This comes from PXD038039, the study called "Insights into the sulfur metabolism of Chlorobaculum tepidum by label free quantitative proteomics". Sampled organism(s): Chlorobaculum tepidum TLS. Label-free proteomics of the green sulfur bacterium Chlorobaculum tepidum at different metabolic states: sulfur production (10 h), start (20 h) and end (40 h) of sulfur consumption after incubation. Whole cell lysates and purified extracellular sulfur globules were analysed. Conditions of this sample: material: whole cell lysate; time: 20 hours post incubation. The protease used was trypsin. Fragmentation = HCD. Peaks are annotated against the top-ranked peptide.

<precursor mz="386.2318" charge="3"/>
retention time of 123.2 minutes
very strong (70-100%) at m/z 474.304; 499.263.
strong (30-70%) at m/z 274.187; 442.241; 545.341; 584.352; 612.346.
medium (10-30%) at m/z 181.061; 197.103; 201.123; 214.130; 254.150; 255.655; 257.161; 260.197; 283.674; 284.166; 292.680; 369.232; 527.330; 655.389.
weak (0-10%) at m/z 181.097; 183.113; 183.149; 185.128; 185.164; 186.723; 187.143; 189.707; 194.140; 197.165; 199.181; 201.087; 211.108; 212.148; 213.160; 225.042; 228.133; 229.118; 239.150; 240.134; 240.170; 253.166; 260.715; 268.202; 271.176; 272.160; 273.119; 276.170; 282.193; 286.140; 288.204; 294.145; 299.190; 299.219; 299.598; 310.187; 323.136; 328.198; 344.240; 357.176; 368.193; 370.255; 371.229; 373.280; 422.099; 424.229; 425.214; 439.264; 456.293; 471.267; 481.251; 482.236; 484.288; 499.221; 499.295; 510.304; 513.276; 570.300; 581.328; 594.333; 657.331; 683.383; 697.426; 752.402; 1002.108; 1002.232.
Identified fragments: int. SL-H2O (183.113) | int. LA (185.128) | int. LV-CO (185.164) | y_3++ (194.140) | b_2-NH3 (197.103) | int. SL (201.123) | int. LV (213.160) | b_2 (214.130) | int. LD (229.118) | int. LAS-H2O (254.150) | y_2-NH3 (257.161) | int. LAS (272.160) | y_2 (274.187) | int. LDG (286.140) | a_3 (299.219) | b_3-NH3 (310.187) | int. DGLA (357.176) | int. ASLV (371.229) | b_4-H2O (424.229) | b_4-NH3 (425.214) | b_4 (442.241) | y_4-H2O (456.293) | a_5 (471.267) | y_4 (474.304) | b_5-H2O (481.251) | b_5-NH3 (482.236) | b_5 (499.263) | y_5-H2O (527.330) | y_5 (545.341) | a_6 (584.352) | b_6-H2O (594.333) | b_6 (612.346) | a_7 (655.389) | b_7 (683.383) | b_8-H2O (752.402)
First choice: GRLDGLASLVR (prob. 99%)
Modifications: none
Molecular formula: C49H89N17O15
Calculated monoisotopic mass: 1155.6724 Da
Source protein: Precorrin-4 C11-methyltransferase/cobalamin biosynthesis protein (cbiGF, Q8KFE2)
Position in protein: 574-584